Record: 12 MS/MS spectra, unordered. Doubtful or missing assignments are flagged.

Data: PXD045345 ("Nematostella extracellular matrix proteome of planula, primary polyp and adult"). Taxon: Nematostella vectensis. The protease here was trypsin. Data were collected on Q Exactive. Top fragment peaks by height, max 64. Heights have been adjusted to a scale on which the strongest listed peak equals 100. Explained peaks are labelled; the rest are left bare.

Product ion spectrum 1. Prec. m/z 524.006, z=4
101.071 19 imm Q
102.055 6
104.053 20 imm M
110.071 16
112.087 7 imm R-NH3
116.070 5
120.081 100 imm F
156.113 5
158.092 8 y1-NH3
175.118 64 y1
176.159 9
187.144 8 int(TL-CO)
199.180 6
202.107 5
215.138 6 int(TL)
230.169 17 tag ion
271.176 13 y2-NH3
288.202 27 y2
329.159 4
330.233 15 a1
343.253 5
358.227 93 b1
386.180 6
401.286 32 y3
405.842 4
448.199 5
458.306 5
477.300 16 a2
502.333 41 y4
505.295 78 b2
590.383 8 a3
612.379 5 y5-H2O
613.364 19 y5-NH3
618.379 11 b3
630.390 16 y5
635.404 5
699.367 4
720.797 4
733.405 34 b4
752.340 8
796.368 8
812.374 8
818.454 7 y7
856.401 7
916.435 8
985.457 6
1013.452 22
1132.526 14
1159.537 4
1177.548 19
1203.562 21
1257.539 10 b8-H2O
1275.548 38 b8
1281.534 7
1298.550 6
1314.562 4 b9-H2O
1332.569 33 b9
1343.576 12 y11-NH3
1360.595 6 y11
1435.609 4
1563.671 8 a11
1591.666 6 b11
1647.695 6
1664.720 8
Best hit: (tmt)-QFIDQNFDGMQTLIR + a calcium ion in place of two protons (+37.947 Da) (site open) (strong, 90%)
Taxon: Nematostella vectensis

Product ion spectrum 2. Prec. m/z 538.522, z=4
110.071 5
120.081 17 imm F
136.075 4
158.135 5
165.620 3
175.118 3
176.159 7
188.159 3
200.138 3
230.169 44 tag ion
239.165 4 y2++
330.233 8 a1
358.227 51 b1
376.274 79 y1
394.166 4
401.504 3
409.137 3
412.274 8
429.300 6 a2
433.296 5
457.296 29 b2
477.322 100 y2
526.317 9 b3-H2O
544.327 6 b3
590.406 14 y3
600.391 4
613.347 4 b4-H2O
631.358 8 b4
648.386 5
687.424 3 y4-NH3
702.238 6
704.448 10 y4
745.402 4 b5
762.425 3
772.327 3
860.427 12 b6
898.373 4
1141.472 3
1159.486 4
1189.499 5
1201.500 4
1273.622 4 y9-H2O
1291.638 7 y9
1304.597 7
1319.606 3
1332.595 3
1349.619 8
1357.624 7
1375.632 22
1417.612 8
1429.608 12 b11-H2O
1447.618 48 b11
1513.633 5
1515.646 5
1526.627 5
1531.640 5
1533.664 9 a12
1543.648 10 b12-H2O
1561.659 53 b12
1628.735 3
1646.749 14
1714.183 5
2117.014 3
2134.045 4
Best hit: (tmt)-QVSSNDFSSLDNLTK(tmt) plus a calcium ion in place of two protons (+37.947 Da), site not determined (strong, 90%)
Taxon: Nematostella vectensis

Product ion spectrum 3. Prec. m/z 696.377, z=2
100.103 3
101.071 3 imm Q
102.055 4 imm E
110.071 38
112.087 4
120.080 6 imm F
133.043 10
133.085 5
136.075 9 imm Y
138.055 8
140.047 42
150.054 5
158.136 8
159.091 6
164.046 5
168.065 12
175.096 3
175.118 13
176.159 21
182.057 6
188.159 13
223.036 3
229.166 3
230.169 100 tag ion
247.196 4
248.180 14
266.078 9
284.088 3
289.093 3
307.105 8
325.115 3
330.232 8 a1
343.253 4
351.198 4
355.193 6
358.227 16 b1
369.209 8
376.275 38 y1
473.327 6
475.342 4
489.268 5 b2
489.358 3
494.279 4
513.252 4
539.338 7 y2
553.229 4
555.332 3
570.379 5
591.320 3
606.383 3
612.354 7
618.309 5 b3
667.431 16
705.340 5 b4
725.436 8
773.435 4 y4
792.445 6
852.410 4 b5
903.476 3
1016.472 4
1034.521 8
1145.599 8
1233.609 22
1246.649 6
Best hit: (tmt)-QMESFYK(tmt) with an M+1 precursor (very strong, 98%)
Chemical formula: C58[13C]8H101N11[15N]2O17S; Bonds covered: 6 of 6; Taxon: Nematostella vectensis; Order not shown by the fragments: none

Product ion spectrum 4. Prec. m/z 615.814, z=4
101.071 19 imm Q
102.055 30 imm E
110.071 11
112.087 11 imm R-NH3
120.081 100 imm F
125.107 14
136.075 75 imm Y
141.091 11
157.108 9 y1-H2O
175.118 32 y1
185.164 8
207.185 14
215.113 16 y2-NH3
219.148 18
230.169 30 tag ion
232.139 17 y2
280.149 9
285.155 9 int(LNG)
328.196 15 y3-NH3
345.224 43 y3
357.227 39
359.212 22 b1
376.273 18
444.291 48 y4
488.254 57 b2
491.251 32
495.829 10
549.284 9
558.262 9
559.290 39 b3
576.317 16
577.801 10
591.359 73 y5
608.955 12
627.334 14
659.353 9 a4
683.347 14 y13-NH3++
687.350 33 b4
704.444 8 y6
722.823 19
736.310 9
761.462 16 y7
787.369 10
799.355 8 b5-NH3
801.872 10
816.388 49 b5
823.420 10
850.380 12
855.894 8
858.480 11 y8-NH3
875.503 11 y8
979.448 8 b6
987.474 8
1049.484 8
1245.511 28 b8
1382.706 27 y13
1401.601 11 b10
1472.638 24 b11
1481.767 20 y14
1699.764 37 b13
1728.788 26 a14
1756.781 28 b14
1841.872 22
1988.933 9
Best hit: (tmt)-EEAQEYVEVGALNGLFVLGR plus a potassium ion in place of a proton (+37.956 Da), site not determined (strong, 90%)
Taxon: Nematostella vectensis

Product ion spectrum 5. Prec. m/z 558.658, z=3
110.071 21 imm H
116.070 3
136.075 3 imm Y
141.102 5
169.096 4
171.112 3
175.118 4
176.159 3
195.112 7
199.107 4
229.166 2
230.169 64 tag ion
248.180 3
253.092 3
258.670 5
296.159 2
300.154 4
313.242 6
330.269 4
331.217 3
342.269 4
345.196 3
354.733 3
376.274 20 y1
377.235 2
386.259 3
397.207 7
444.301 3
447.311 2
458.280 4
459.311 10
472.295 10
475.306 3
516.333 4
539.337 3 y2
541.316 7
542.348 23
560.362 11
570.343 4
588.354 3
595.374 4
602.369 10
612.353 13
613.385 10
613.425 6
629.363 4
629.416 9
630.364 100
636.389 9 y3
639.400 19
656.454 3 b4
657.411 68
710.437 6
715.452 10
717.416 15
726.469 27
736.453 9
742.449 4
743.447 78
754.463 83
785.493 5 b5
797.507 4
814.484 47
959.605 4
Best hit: (tmt)-LVTIEHDPYK(tmt) with an M+1 precursor (very weak, 30%)

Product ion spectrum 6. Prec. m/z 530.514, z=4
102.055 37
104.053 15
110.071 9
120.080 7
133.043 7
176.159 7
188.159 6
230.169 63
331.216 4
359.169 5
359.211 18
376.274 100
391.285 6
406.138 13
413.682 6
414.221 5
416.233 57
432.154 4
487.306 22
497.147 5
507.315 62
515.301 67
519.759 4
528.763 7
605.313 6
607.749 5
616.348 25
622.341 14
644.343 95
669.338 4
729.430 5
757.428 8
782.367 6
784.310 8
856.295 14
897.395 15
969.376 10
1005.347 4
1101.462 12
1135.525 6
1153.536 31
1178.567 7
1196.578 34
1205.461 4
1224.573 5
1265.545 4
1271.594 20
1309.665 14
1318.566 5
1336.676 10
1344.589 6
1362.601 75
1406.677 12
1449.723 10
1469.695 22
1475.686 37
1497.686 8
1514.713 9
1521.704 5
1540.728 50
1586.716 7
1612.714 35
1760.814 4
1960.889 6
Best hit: not identified

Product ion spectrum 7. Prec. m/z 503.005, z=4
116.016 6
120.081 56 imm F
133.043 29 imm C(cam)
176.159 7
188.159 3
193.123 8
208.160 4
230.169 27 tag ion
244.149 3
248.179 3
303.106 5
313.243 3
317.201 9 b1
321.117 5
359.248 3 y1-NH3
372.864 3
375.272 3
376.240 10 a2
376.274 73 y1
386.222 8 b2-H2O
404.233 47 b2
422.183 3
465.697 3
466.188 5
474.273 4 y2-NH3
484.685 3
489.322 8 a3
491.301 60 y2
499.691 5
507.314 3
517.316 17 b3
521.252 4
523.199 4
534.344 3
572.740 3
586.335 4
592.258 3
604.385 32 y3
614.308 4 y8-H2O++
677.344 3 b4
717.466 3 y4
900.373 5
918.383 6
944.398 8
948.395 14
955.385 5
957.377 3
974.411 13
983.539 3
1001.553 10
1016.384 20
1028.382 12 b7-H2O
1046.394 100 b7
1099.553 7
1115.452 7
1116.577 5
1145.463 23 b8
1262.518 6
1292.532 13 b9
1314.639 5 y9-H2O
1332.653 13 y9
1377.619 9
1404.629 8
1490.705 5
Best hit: (tmt)-SSLC(cam)SEDVFILDK(tmt) + a calcium ion in place of two protons (+37.947 Da) (site open) (strong, 90%)
Taxon: Nematostella vectensis

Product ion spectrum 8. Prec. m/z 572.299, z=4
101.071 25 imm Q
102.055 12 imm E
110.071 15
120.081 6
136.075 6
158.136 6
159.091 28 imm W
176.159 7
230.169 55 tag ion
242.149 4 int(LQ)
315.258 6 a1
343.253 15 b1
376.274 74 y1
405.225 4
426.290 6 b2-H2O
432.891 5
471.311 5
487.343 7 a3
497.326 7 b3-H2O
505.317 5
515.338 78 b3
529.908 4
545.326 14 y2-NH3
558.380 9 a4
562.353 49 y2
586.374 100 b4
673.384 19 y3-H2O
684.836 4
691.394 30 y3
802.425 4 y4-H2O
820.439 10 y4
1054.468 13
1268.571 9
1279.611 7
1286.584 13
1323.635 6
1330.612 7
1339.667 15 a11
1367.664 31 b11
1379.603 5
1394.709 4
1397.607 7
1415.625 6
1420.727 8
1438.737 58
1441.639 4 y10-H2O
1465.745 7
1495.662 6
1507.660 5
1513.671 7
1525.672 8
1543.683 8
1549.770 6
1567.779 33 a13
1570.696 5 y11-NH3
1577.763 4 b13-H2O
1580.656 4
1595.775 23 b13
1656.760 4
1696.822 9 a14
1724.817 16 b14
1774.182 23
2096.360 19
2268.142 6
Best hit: (tmt)-LTAALQESTANVEEWK(tmt) with a calcium ion in place of two protons (+37.947 Da) (unlocalised) (strong, 90%)
Taxon: Nematostella vectensis

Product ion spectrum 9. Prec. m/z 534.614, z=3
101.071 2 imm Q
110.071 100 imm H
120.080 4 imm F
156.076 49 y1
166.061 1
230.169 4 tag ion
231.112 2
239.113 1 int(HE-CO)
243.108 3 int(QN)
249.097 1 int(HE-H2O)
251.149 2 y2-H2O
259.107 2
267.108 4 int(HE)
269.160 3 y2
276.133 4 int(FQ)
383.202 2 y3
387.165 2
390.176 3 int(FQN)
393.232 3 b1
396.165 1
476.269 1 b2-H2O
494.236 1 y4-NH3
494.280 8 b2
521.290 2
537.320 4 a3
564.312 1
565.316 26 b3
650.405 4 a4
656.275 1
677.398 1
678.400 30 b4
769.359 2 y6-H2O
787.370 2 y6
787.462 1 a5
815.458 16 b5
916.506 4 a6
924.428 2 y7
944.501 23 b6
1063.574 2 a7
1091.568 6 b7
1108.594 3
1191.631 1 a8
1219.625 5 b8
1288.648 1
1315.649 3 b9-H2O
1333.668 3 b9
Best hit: (tmt)-YTALHEFQNLH (very strong, 99%)
Chemical formula: C71[13C]4H109N18[15N]O20; Bonds covered: 10 of 10; Taxon: Nematostella vectensis; Order not shown by the fragments: none

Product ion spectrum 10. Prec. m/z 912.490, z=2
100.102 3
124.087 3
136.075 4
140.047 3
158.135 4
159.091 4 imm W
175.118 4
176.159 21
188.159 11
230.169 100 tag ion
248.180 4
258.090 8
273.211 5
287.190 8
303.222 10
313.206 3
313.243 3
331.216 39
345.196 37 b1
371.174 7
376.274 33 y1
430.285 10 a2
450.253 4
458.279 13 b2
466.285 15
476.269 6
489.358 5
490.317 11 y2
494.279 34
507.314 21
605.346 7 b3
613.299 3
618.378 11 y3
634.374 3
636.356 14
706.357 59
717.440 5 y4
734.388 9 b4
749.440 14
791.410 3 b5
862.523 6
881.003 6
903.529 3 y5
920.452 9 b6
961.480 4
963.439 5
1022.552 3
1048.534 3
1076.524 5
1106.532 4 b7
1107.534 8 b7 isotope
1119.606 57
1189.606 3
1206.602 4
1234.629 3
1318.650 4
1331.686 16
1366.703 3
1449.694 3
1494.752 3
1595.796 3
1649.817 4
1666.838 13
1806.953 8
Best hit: (tmt)-DIFEGEWVQNK(tmt) with an M+1 precursor (very strong, 99%)
Chemical formula: C78[13C]8H129N17[15N]2O24; Bonds covered: 10 of 10; Taxon: Nematostella vectensis; Order not shown by the fragments: none
Apparently also in the isolation window: (tmt)-TYPNPC(cam)ILEMK(tmt) (2+, m/z 912.49): 494.279 [b2]; 507.314 [y2]; 636.356 [y3]; 749.440 [y4]; 862.523 [y5]; 1022.552 [y6]; 1119.606 [y7]

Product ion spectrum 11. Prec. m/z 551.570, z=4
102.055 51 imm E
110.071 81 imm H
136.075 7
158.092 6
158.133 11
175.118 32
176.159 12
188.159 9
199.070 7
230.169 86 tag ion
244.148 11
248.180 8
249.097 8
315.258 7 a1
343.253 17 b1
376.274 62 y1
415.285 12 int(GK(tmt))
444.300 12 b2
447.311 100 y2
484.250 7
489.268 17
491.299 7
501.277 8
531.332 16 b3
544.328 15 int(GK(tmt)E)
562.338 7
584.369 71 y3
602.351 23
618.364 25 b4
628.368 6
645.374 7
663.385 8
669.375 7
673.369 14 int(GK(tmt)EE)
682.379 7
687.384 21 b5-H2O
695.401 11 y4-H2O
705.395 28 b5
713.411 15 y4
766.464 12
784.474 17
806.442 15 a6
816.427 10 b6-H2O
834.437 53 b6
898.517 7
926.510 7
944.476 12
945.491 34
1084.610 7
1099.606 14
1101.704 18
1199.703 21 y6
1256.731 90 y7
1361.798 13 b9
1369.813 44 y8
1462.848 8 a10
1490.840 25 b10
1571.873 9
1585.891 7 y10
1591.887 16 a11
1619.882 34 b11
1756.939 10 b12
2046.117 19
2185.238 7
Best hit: (tmt)-LTSSSEIGK(tmt)EEHAK(tmt) (moderate, 75%)

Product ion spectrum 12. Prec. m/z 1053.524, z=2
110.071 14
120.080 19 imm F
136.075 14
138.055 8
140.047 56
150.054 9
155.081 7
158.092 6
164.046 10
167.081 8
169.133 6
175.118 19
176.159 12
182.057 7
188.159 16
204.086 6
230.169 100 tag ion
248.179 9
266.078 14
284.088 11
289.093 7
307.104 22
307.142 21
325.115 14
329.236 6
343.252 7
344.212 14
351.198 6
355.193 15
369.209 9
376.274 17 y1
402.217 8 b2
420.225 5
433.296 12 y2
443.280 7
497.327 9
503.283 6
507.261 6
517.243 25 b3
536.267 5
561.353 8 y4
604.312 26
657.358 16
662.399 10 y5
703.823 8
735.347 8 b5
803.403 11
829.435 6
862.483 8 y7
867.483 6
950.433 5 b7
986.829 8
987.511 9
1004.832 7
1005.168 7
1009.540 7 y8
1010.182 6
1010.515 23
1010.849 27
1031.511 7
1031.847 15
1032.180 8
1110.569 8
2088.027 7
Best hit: (tmt)-GDDAFNTFFAETGAGK(tmt) (strong, 90%)
Chemical formula: C89[13C]8H142N20[15N]2O30; Bonds covered: 10 of 15; Order not shown by the fragments: G1-D2, A4-F5, N6-T7, A10-E11, G13-A14